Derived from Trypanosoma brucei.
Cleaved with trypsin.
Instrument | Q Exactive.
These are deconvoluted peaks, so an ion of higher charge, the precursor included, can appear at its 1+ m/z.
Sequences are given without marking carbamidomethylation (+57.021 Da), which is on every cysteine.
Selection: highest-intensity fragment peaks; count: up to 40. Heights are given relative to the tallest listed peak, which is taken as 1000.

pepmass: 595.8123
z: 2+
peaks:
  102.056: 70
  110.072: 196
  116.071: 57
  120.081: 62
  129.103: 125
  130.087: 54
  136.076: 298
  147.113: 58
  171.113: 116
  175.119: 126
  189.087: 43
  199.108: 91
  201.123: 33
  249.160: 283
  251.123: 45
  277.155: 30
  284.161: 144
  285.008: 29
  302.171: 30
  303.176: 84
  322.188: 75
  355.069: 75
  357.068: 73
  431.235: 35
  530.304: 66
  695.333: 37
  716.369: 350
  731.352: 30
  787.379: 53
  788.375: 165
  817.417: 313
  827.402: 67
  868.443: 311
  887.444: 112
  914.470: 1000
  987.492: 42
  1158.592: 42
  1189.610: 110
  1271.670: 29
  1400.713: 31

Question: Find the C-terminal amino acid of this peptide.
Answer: Arginine, written R.

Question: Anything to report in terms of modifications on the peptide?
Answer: No modifications to list.

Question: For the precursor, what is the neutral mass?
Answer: 1189.610 Da, which is the difference m/z − 1.00728 multiplied by 2.

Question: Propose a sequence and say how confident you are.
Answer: YIPTGEVQQR
Match probability: 0.99

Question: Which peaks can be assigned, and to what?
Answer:
  914.470 y8
  716.369 y6
  817.417 y7
  136.076 imm(Y)
  249.160 a2
  175.119 y1
  171.113 internal PT-CO
  199.108 internal PT
  303.176 y2
  102.056 imm(E)
  530.304 y4
  431.235 y3
  277.155 b2

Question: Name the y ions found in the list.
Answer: y1, y2, y3, y4, y6, y7 and y8.

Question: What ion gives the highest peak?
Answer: m/z 914.470 is due to y8, that is, the last 8 residues (PTGEVQQR), charge 1+.

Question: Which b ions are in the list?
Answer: b2.